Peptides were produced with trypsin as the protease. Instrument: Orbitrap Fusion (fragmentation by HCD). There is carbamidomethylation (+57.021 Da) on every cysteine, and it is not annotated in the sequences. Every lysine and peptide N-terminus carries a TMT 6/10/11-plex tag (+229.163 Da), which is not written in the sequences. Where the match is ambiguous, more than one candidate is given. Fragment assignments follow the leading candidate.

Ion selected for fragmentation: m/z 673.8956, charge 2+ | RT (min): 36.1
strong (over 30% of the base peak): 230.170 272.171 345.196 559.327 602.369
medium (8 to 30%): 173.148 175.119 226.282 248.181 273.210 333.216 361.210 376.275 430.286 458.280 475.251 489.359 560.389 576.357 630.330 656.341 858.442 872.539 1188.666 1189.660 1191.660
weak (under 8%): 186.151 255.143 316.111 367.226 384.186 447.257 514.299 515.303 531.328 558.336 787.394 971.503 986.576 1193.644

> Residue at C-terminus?
Lysine, written K.

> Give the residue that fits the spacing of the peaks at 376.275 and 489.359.
The spacing of 113.084 matches leucine or isoleucine (L/I), whose residue mass is 113.084.

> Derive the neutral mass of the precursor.
Result 1345.777 Da; calc: (m/z − 1.00728) × 2.

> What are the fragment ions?
* 376.28 = y_1
* 489.36 = y_2
* 560.39 = y_3
* 872.54 = y_6
* 986.58 = y_7
* 361.21 = b_1
* 475.25 = b_2
* 787.39 = b_5
* 858.44 = b_6
* 971.50 = b_7
* 333.22 = a_1
* 447.26 = a_2
* 384.19 = int(PSQA)
* 230.17 = whole tag

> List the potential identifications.
MNPSQALK
Estimated probability: 99%

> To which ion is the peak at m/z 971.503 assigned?
At m/z 971.503 the ion is b_7, which denotes the first 7 residues (MNPSQAL), charge 1+.